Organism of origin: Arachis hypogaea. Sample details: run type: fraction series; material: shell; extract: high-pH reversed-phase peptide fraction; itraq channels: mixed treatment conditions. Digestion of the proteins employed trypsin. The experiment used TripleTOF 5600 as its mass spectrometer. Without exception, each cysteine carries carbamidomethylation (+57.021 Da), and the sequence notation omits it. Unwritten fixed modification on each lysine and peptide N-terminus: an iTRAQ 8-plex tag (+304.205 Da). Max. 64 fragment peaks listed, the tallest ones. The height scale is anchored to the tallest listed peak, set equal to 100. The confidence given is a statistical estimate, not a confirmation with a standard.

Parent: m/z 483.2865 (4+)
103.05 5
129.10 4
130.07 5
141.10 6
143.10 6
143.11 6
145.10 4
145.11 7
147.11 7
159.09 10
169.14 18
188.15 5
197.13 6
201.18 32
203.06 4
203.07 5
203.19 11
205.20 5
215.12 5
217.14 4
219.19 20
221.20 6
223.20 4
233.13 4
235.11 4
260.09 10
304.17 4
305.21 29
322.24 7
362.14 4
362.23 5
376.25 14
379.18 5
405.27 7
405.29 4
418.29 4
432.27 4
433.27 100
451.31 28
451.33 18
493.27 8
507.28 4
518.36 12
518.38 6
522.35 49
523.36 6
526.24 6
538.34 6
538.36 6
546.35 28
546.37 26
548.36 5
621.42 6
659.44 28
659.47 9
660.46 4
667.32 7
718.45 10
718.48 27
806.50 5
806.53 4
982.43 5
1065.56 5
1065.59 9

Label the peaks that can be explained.
- 451.31: y1 +K
- 522.35: y2 +A
- 621.42: y3 +V
- 718.48: y4 +P
- 433.27: b1 +Q
- 546.35: b2 +L
- 659.44: b3 +L
- 806.50: b4 +F
- 1065.59: b7 +SDG
- 405.27: a1
- 518.36: a2
- 197.13: int(PV)
- 305.21: cleaved tag

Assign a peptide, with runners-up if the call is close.
#1 QLLFSDGFPVAK (0.99)

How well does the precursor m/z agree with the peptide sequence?
The theoretical value, m/z 483.2869, yields a relative error of -0.8 ppm.

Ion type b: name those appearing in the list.
b1, b2, b3, b4 and b7.

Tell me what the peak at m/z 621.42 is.
mz=621.42; ion=y3; description=the last 3 residues (VAK), charge 1+

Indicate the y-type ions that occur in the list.
y1, y2, y3 and y4.